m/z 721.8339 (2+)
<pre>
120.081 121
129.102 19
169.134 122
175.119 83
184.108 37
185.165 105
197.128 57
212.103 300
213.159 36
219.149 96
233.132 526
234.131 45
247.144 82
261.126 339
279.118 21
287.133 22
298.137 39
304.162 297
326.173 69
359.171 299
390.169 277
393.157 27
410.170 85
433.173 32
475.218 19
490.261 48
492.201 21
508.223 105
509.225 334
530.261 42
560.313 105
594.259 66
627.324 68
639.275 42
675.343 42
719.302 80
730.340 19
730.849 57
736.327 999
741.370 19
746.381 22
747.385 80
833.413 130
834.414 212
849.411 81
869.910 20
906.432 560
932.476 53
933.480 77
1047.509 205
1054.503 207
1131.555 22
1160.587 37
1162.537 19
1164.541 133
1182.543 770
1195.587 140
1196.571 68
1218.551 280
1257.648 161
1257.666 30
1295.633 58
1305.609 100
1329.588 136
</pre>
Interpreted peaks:
175.119	y1 +R
304.162	y2 +E
639.275	y5 +GYD
736.327	y6 +P
849.411	y7 +L
906.432	y8 +G
1182.543	y10 +EF
1295.633	y11 +I
261.126	b2 +M[+15.9949]I
390.169	b3 +E
594.259	b5 +FG
287.133	y2-NH3
719.302	y6-NH3
1164.541	y10-H2O
197.128	b2-CH4SO
326.173	b3-CH4SO
530.261	b5-CH4SO
233.132	a2
433.173	int. PGYD
120.081	F immonium
Rank 1: M[+15.9949]IEFGLPGYDER, 99%
PTMs: oxidation on M1
Chemical formula: C64H95N15O21S
Matched intensity: 53%
Backbone bonds with an ion: 9 of 11
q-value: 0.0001
Precursor neutral mass: 1441.653 Da
Residues the ladder does not order: G8-D10

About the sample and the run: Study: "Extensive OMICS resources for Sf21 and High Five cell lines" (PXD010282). The study covers Spodoptera frugiperda and Trichoplusia ni. Recorded for this sample: strain: High Five; material: cells; extract: tryptic peptides, high pH reversed-phase prefractionated; method: MaxQuant Andromeda peak list, HCD FTMS. Digested with trypsin. Fragment m/z values are singly charged equivalents where a charge could be assigned, and as recorded otherwise.